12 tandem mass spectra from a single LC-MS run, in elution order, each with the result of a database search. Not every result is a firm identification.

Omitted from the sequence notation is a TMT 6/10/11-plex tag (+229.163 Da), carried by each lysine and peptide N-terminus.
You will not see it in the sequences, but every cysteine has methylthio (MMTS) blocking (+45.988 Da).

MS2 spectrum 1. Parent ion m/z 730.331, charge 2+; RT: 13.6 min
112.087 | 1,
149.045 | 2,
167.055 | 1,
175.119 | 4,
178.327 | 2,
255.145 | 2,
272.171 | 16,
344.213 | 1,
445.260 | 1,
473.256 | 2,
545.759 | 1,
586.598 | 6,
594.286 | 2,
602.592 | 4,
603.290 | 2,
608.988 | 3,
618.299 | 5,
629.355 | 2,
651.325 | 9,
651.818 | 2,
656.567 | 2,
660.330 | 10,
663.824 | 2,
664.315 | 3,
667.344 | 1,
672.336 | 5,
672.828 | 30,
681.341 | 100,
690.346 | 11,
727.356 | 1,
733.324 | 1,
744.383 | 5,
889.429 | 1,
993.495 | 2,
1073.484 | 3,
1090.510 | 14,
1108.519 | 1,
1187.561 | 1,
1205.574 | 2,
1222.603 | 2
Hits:
- NERDNYS[+79.9663]PR (99%)
Molecular formula: C54[13C]4H92N18[15N]O23P
Matched intensity: 61%
Backbone bonds with an ion: 6 of 8
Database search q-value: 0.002
Residues whose order the peaks leave open: N5-S7
Annotated peaks: 112.087 (immonium R-NH3); 175.119 (y1); 255.145 (y2-NH3); 272.171 (y2); 344.213 (b1); 445.260 (a2); 473.256 (b2); 545.759 (b7-H3PO4 2+); 594.286 (b8-H3PO4 2+); 618.299 (y5-H3PO4); 629.355 (b3); 681.341 (parent-H3PO4 2+); 727.356 (b4-NH3); 733.324 (y6-H3PO4); 744.383 (b4); 889.429 (y7-H3PO4); 1090.510 (b7-H3PO4); 1187.561 (b8-H3PO4)

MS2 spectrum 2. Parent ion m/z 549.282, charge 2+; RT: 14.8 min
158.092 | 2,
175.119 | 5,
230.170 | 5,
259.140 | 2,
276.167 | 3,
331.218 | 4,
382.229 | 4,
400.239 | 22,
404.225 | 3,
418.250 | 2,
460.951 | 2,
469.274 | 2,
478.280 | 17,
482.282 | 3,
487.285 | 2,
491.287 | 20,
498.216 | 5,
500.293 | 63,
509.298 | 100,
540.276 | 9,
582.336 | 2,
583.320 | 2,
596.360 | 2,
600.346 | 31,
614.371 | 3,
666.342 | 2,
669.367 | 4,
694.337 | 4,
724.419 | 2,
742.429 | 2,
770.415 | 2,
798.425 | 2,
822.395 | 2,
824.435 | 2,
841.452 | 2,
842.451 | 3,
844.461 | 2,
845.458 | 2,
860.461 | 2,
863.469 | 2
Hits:
- TS[+79.9663]PVQTR (99%)
Molecular formula: C40[13C]4H78N12[15N]O17P
Matched intensity: 50%
Backbone bonds with an ion: 5 of 6
Residues whose order the peaks leave open: P3-V4
Annotated peaks: 158.092 (y1-NH3); 175.119 (y1); 230.170 (tag ion); 259.140 (y2-NH3); 276.167 (y2); 331.218 (b1); 400.239 (b2-H3PO4); 404.225 (y3); 498.216 (b2); 500.293 (parent-H3PO4 2+); 540.276 (parent-H2O 2+); 582.336 (y5-H2O); 583.320 (y5-NH3); 596.360 (b4-H3PO4); 600.346 (y5); 666.342 (a4); 669.367 (y6-H3PO4); 694.337 (b4); 724.419 (b5-H3PO4); 822.395 (b5)

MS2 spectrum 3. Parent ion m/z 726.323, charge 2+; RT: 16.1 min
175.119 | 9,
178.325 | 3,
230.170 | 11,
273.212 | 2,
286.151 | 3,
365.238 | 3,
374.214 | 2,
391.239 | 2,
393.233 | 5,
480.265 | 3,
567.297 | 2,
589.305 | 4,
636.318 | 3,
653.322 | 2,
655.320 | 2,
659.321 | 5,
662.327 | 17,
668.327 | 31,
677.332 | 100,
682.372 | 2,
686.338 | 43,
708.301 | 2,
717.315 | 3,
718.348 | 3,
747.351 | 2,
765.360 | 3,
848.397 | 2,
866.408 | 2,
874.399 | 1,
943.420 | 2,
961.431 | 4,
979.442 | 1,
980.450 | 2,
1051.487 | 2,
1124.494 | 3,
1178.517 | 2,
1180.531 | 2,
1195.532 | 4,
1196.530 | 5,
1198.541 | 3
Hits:
- YSSS[+79.9663]ETNAQR (95%)
Molecular formula: C53[13C]4H92N16[15N]O25P
Matched intensity: 55%
Backbone bonds with an ion: 7 of 9
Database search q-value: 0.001
Residues whose order the peaks leave open: T6-N7, A8-Q9
Annotated peaks: 175.119 (y1); 230.170 (tag ion); 286.151 (y2-NH3); 365.238 (a1); 374.214 (y3); 393.233 (b1); 480.265 (b2); 567.297 (b3); 589.305 (y5); 636.318 (b4-H3PO4); 677.332 (parent-H3PO4 2+); 717.315 (parent-H2O 2+); 718.348 (y6); 765.360 (b5-H3PO4); 866.408 (b6-H3PO4); 874.399 (y8-H3PO4); 961.431 (y9-H3PO4); 980.450 (b7-H3PO4); 1051.487 (b8-H3PO4)

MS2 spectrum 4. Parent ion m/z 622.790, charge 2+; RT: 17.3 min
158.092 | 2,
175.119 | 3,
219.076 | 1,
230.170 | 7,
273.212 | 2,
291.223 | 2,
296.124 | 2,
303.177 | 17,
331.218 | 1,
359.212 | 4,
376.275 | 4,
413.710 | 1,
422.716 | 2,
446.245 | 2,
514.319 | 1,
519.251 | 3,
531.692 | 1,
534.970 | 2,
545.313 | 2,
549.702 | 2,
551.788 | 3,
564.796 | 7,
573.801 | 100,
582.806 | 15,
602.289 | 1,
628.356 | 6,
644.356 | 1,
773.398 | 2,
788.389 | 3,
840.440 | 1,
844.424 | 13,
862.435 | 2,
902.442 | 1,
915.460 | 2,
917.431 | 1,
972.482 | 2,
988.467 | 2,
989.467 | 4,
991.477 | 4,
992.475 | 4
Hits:
- ESVT[+79.9663]TDAGR (98%)
Molecular formula: C44[13C]4H83N13[15N]O22P
Matched intensity: 69%
Backbone bonds with an ion: 6 of 8
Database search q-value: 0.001
Residues whose order the peaks leave open: T5-D6, A7-G8
Annotated peaks: 158.092 (y1-NH3); 175.119 (y1); 230.170 (tag ion); 303.177 (y3); 331.218 (a1); 359.212 (b1); 446.245 (b2); 519.251 (y5); 545.313 (b3); 573.801 (parent-H3PO4 2+); 602.289 (y6-H3PO4); 788.389 (y8-H3PO4); 844.424 (b6-H3PO4); 915.460 (b7-H3PO4); 972.482 (b8-H3PO4)

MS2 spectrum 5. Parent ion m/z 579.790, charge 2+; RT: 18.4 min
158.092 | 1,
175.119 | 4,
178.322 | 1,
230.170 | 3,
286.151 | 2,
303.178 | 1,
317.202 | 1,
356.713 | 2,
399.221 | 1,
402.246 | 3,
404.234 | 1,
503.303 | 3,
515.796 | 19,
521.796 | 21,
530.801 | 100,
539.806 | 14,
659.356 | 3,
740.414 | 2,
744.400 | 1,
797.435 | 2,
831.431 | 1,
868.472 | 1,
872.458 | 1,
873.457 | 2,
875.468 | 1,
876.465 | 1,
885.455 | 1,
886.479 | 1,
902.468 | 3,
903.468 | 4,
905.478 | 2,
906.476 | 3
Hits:
- SSVS[+79.9663]SVGAR (60%)
- SSVSS[+79.9663]VGAR (35%)
Too few site-determining ions to place the modification firmly.
Annotated peaks for the first candidate: 158.092 (y1-NH3); 175.119 (y1); 230.170 (tag ion); 286.151 (y3-NH3); 303.178 (y3); 317.202 (b1); 402.246 (y4); 404.234 (b2); 503.303 (b3); 530.801 (parent-H3PO4 2+); 659.356 (b5-H3PO4); 744.400 (y8-H3PO4); 886.479 (b8-H3PO4)

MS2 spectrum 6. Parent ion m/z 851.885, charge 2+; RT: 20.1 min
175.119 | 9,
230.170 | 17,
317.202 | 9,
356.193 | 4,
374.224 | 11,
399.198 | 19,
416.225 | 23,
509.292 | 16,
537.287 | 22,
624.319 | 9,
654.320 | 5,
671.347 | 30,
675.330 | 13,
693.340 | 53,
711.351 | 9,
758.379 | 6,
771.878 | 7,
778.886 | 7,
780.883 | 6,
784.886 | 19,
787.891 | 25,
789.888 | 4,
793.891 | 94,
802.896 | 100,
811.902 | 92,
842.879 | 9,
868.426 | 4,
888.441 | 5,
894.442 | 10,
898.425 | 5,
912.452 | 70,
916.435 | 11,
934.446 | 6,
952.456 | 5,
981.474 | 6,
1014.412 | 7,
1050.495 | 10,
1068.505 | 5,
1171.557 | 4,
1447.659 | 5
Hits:
- SGYSS[+79.9663]PGSPGTPGSR (99%)
Molecular formula: C65[13C]4H109N19[15N]O28P
Matched intensity: 57%
Backbone bonds with an ion: 9 of 14
Residues whose order the peaks leave open: P6-G7, P9-T11, P12-S14
Annotated peaks: 175.119 (y1); 230.170 (tag ion); 317.202 (b1); 374.224 (b2); 399.198 (y4-NH3); 416.225 (y4); 509.292 (a3); 537.287 (b3); 624.319 (b4); 654.320 (y7-NH3); 671.347 (y7); 693.340 (b5-H3PO4); 758.379 (y8); 802.896 (parent-H3PO4 2+); 842.879 (parent-H2O 2+); 894.442 (y10-H2O); 912.452 (y10); 934.446 (b8-H3PO4); 981.474 (y11-H3PO4); 1014.412 (b8-H2O); 1068.505 (y12-H3PO4)

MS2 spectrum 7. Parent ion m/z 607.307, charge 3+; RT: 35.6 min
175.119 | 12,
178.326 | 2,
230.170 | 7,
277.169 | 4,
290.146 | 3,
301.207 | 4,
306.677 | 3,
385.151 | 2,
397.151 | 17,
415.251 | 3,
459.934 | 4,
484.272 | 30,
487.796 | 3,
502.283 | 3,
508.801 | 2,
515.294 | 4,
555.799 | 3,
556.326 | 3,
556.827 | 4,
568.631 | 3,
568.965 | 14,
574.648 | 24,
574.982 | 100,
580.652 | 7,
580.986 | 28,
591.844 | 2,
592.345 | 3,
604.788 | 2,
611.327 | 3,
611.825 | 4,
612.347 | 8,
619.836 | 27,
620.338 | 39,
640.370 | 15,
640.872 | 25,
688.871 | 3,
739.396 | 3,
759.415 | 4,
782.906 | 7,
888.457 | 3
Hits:
- ANS[+79.9663]PPREFPPATAR (99%)
Molecular formula: C74[13C]4H124N22[15N]O25P
Matched intensity: 41%
Backbone bonds with an ion: 8 of 13
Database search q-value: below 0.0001
Residues whose order the peaks leave open: P4-R6, P10-A13
Annotated peaks: 175.119 (y1); 230.170 (tag ion); 301.207 (b1); 306.677 (y6 2+); 415.251 (b2); 484.272 (b3-H3PO4); 515.294 (y5); 555.799 (b8-H3PO4 2+); 574.648 (parent-H3PO4 3+); 604.788 (b8 2+); 611.327 (y11-NH3 2+); 611.825 (y11-NH3 2+ M+1); 612.347 (y6); 619.836 (y11 2+); 620.338 (y11 2+ M+1); 759.415 (y7); 888.457 (y8)

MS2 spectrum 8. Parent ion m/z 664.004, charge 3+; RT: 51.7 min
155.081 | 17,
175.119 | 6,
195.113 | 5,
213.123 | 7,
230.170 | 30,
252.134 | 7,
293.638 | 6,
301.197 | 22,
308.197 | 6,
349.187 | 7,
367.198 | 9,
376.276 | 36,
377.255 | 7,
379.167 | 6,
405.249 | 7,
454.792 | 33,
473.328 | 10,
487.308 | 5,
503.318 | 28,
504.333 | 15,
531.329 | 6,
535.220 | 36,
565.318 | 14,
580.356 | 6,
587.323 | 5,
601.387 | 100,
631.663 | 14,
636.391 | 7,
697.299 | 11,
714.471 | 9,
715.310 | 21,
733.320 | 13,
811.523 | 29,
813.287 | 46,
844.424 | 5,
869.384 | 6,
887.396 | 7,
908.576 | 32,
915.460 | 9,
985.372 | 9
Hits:
- CSS[+79.9663]PTPGPPPLPQK (80%)
- CS[+79.9663]SPTPGPPPLPQK (15%)
Too few site-determining ions to place the modification firmly.
Annotated peaks for the first candidate: 155.081 (internal PG); 195.113 (internal PP); 230.170 (tag ion); 252.134 (internal PGP); 301.197 (y3 2+); 308.197 (internal PPL); 349.187 (internal PGPP); 376.276 (y1); 379.167 (b1); 405.249 (internal PPPL); 454.792 (y6 2+); 487.308 (y2-NH3); 503.318 (y7 2+); 504.333 (y2); 535.220 (b3-H3PO4); 580.356 (y9 2+); 601.387 (y3); 714.471 (y4); 733.320 (b5-H3PO4); 811.523 (y5); 813.287 (b5-H2O); 887.396 (b7-H3PO4); 908.576 (y6); 985.372 (b7)

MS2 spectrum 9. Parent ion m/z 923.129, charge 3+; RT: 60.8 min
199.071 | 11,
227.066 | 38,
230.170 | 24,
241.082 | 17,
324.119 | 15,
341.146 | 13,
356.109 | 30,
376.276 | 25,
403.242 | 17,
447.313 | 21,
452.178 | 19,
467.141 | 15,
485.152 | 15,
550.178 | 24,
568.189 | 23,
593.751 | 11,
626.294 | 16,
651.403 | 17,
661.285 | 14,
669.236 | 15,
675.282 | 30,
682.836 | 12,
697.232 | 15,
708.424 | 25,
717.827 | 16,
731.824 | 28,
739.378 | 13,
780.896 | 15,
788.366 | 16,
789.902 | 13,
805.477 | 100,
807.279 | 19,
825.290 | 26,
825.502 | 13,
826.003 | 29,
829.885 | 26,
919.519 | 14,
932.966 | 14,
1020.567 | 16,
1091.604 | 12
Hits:
- DSSRTDS[+79.9663]GAYILTATNPGGFAK (35%)
- DS[+79.9663]SRTDSGAYILTATNPGGFAK (25%)
- DSS[+79.9663]RTDSGAYILTATNPGGFAK (20%)
- DSSRT[+79.9663]DSGAYILTATNPGGFAK (15%)
Too few site-determining ions to place the modification firmly.
Annotated peaks for the first candidate: 230.170 (tag ion); 376.276 (y1); 403.242 (y6 2+); 447.313 (y2); 593.751 (b9 2+); 626.294 (b10-H3PO4 2+); 651.403 (y4); 675.282 (b10 2+); 682.836 (b11-H3PO4 2+); 708.424 (y5); 731.824 (b11 2+); 739.378 (b12-H3PO4 2+); 788.366 (b12 2+); 789.902 (b13-H3PO4 2+); 805.477 (y6); 829.885 (b13-H2O 2+); 919.519 (y7); 932.966 (b16-H3PO4 2+); 1020.567 (y8); 1091.604 (y9)

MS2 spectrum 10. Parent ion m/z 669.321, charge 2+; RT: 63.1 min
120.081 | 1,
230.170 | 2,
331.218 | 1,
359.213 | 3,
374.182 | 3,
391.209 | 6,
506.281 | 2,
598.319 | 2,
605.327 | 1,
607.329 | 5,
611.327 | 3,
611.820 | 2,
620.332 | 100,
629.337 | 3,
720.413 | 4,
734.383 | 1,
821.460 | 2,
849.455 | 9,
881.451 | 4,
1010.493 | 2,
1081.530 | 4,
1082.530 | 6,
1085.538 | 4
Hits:
- EFTLEFS[+79.9663]R (99%)
Molecular formula: C55[13C]4H90N12[15N]O20P
Matched intensity: 83%
Backbone bonds with an ion: 5 of 7
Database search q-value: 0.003
Residues whose order the peaks leave open: F6-R8
Annotated peaks: 120.081 (immonium F); 230.170 (tag ion); 331.218 (a1); 359.213 (b1); 391.209 (y3-H3PO4); 506.281 (b2); 607.329 (b3); 620.332 (parent-H3PO4 2+); 720.413 (b4); 734.383 (y6-H3PO4); 821.460 (a5); 849.455 (b5); 881.451 (y7-H3PO4)

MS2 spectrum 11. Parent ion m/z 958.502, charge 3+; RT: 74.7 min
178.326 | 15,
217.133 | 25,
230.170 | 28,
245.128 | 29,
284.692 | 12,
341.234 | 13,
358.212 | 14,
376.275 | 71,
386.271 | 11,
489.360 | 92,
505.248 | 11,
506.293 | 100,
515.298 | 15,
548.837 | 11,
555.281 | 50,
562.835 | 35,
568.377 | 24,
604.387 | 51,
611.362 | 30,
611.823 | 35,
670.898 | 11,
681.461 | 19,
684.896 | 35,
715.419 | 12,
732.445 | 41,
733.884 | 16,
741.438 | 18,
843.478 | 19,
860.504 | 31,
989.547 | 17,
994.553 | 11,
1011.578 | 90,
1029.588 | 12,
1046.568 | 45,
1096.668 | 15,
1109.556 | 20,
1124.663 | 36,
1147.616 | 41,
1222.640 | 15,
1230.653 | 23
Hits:
- RLS[+79.9663]LSQDLPFLM[+15.9949]TGEQQDLK (99%)
Molecular formula: C117[13C]8H208N29[15N]2O41PS
Matched intensity: 92%
Backbone bonds with an ion: 12 of 19
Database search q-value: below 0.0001
Residues whose order the peaks leave open: L2-D7, P9-F10, L11-M12
Annotated peaks: 217.133 (internal PF-CO); 230.170 (tag ion); 245.128 (internal PF); 284.692 (b3-H3PO4 2+); 341.234 (b4-H3PO4 2+); 358.212 (y4-NH3 2+); 376.275 (y1); 386.271 (b1); 489.360 (y2); 505.248 (internal PFLM[+15.9949]); 506.293 (b7-H3PO4 2+); 555.281 (b7 2+); 562.835 (b8-H3PO4 2+); 568.377 (b3-H3PO4); 604.387 (y3); 611.362 (b9-H3PO4 2+); 611.823 (b8 2+); 681.461 (b4-H3PO4); 684.896 (b10-H3PO4 2+); 715.419 (y4-NH3); 732.445 (y4); 733.884 (b10 2+); 741.438 (b11-H3PO4 2+); 843.478 (y5-NH3); 860.504 (y5); 989.547 (y6); 1011.578 (b7-H3PO4); 1046.568 (y7); 1109.556 (b7); 1124.663 (b8-H3PO4); 1147.616 (y8); 1222.640 (b8); 1230.653 (y9-CH4SO)

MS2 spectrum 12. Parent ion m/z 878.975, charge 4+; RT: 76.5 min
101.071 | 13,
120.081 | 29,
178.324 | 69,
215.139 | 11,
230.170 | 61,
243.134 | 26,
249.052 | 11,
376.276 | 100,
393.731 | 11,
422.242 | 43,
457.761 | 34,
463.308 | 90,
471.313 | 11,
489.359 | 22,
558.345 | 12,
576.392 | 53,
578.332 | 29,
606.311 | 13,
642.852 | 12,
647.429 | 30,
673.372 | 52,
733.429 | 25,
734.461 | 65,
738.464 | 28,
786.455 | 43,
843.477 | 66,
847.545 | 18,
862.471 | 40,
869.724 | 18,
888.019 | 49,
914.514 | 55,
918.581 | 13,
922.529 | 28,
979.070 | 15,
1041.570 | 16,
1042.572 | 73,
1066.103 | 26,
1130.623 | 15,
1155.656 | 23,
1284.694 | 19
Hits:
- QLSDLGAQLESSIS[+79.9663]PSDKAEAISALSK (95%)
Molecular formula: C140[13C]12H258N34[15N]3O54P
Matched intensity: 73%
Backbone bonds with an ion: 18 of 26
Residues whose order the peaks leave open: Q1-L2, S11-S14, P15-D17, K18-E20
Annotated peaks: 101.071 (immonium Q); 215.139 (internal LE-CO); 230.170 (tag ion); 243.134 (internal LE); 376.276 (y1); 463.308 (y2); 471.313 (b2); 558.345 (b3); 576.392 (y3); 647.429 (y4); 673.372 (b4); 734.461 (y5); 738.464 (y10 2+); 786.455 (b5); 843.477 (b6); 847.545 (y6); 888.019 (y13 2+); 914.514 (b7); 918.581 (y7); 922.529 (y14-H3PO4 2+); 979.070 (y15-H3PO4 2+); 1042.572 (b8); 1066.103 (y17-H3PO4 2+); 1130.623 (y18-H3PO4 2+); 1155.656 (b9); 1284.694 (b10)

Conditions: The sample comes from Mus musculus. The digesting enzyme was trypsin. The mass spectrometer was Orbitrap Fusion Lumos.